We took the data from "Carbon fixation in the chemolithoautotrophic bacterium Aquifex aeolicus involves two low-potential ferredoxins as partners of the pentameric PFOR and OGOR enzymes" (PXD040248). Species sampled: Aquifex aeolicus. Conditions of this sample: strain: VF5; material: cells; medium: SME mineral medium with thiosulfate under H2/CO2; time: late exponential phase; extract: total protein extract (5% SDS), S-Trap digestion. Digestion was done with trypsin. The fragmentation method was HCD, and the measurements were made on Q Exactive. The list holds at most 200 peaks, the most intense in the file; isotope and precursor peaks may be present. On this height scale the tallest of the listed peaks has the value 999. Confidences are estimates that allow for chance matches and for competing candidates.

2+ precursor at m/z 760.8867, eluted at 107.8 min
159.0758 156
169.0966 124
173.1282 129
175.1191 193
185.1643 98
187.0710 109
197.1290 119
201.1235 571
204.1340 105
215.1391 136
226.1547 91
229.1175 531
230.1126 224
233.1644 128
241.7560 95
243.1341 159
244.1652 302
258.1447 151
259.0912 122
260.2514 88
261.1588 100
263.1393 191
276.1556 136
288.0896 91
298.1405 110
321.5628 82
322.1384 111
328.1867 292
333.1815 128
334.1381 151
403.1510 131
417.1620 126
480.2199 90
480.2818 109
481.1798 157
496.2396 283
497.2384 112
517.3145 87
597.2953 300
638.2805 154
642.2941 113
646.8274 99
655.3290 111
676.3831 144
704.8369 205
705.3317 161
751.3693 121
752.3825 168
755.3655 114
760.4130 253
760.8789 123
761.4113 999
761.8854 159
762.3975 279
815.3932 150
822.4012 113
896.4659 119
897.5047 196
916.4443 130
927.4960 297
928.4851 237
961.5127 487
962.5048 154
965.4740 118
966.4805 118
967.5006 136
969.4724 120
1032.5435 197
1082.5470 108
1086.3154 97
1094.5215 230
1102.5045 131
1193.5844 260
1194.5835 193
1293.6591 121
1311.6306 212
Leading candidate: DLVVEHEFIYEK
Confidence in the match: near certain, 99%
Lower-ranked matches: n/a
Modifications: none
Molecular formula: C71H105N15O22
Calculated monoisotopic mass: 1519.7559 Da
Error: +2.0 ppm
Bonds covered: 8 of 11
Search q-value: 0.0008
From protein: Fumarate reductase iron-sulfur subunit (frdB2, O66892)
Measured neutral mass: 1519.759 Da
Stretches of unproven order: D1-L2, H6-E7, E11-K12
Fragment ions: 201.12 (a2), 229.12 (b2), 258.14 (y2-H2O), 276.16 (y2), 328.19 (b3), 597.30 (y9^2), 646.83 (y10^2), 752.38 (parent-NH3^2), 822.40 (b7), 965.47 (y7), 966.48 (y7 isotope), 969.47 (b8), 1082.55 (b9), 1094.52 (y8), 1193.58 (y9), 1194.58 (y9 isotope)